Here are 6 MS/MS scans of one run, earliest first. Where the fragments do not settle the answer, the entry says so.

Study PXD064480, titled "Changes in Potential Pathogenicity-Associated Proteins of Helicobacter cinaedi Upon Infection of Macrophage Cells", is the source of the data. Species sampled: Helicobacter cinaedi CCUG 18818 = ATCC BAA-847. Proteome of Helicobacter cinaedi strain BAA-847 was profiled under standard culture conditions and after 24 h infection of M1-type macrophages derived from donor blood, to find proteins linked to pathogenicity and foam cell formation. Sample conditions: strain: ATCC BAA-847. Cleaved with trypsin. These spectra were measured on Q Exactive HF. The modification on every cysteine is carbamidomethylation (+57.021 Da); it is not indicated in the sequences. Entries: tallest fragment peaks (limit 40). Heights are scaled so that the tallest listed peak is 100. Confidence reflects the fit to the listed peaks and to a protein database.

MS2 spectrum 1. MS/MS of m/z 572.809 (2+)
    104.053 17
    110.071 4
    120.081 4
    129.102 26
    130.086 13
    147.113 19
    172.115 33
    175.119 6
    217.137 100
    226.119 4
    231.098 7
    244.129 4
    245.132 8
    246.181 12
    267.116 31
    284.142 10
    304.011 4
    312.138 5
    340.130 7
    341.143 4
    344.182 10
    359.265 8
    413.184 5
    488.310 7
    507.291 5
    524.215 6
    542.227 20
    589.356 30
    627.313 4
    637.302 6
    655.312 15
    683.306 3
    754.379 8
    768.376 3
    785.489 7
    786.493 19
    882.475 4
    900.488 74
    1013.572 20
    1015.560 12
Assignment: unknown

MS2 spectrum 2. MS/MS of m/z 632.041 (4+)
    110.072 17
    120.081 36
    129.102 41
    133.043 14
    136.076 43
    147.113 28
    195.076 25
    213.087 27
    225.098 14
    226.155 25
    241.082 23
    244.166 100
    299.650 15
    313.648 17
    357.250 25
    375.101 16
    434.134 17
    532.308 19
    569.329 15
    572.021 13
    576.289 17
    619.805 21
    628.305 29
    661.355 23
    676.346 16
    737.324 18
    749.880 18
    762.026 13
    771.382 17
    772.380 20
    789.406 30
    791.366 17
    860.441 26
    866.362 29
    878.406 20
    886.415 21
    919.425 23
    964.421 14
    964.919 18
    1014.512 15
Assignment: none found

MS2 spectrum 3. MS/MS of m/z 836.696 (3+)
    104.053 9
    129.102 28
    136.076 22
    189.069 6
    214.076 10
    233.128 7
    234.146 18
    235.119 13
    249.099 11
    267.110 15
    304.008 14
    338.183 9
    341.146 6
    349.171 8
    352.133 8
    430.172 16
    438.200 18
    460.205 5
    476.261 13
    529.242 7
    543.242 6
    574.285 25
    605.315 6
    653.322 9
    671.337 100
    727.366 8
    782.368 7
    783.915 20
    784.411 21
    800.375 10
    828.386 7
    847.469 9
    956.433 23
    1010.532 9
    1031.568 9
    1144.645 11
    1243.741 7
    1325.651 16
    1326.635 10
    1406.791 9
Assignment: unassigned

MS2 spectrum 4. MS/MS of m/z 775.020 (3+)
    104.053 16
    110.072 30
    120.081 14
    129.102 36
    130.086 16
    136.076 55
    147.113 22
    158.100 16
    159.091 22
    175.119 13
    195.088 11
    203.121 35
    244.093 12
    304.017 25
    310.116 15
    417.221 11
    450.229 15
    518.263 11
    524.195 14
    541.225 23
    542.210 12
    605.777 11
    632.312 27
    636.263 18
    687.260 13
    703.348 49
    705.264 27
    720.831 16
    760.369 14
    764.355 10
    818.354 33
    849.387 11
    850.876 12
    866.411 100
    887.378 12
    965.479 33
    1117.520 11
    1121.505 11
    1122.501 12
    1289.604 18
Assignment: no confident match

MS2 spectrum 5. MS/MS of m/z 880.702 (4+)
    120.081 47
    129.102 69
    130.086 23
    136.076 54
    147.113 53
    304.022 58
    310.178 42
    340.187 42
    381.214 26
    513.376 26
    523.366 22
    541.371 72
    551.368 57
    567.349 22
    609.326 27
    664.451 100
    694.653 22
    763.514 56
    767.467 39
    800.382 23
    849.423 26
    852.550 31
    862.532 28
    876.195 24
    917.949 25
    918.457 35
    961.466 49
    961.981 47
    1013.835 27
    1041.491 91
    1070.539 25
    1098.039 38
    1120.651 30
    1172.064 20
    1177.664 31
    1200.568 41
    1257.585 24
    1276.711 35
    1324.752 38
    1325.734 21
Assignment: unknown

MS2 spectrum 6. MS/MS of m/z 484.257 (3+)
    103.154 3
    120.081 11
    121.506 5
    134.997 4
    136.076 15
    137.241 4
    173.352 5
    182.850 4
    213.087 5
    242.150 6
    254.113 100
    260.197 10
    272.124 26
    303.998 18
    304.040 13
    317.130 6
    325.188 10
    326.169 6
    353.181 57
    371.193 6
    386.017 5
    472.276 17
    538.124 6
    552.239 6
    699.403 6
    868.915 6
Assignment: FELGAYALNPDIK
Confidence in the match: fair, 70%
Interpreted peaks:
260.197,y2
472.276,y4
699.403,y6
120.081,immonium F
136.076,immonium Y